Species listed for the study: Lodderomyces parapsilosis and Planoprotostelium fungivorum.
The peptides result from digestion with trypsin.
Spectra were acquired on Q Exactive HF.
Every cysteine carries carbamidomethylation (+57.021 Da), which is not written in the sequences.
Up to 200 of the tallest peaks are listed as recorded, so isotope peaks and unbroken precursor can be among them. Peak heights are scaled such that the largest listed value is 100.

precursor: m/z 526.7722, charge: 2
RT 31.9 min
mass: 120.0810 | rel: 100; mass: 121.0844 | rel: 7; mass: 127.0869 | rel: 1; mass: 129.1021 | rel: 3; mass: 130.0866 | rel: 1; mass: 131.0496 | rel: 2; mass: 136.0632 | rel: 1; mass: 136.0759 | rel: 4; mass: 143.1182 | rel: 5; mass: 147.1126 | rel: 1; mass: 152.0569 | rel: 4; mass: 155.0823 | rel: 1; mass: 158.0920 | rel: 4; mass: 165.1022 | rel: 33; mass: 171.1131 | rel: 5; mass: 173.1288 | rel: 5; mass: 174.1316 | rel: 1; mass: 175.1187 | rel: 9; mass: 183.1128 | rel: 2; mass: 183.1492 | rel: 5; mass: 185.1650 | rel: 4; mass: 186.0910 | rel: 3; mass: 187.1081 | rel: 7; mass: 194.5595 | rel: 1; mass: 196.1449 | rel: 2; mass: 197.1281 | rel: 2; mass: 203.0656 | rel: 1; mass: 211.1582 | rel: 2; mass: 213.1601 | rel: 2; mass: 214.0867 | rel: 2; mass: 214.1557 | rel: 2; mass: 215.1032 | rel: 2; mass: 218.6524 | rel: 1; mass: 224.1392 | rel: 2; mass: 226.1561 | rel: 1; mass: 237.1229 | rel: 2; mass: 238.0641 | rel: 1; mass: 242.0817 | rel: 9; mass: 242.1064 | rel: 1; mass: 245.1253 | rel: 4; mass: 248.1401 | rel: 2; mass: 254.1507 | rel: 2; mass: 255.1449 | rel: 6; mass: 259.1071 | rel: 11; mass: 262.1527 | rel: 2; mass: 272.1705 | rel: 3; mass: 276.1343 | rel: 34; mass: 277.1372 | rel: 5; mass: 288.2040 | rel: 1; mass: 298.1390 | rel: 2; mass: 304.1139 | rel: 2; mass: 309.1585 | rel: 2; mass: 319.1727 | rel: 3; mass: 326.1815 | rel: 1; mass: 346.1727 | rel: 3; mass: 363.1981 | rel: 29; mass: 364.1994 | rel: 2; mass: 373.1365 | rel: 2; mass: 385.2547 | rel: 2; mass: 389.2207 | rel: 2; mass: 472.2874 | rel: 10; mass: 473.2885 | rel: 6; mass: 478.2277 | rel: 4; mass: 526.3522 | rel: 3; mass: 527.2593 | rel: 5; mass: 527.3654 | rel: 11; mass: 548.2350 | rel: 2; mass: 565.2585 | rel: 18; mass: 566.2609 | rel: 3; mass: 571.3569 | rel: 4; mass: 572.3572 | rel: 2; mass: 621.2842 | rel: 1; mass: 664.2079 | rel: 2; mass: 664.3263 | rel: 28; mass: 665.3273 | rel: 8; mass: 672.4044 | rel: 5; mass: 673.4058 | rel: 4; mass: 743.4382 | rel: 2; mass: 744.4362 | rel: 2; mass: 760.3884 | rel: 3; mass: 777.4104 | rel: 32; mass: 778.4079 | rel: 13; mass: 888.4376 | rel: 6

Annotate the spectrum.
175.1187 y1, 262.1527 y2, 363.1981 y3, 478.2277 y4, 565.2585 y5, 664.3263 y6, 777.4104 y7, 276.1343 b2, 389.2207 b3, 158.0920 y1-17, 245.1253 y2-17, 346.1727 y3-17, 548.2350 y5-17, 760.3884 y7-17, 888.4376 y8-17, 259.1071 b2-17, 248.1401 a2, 185.1650 int. IV-28, 187.1081 int. VS, 203.0656 int. SD, 213.1601 int. IV, 304.1139 int. SDT, 120.0810 imm. F, 121.0844 imm. F+i, 277.1372 b2+i, 364.1994 y3+i, 566.2609 y5+i, 665.3273 y6+i, 778.4079 y7+i

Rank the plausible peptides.
1. FQIVSDTSR (99%)

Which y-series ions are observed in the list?
y1, y2, y3, y4, y5, y6 and y7.

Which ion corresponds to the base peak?
That peak, m/z 120.0810, is imm. F: the immonium ion of phenylalanine.

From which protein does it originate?
PT repeat family protein (FOB60_002771, A0A8X7NMP3, Candida parapsilosis), residues 303 to 311 (shared; other genes: 6).

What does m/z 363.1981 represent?
m/z 363.1981 is y3: the last 3 residues (TSR), charge 1+.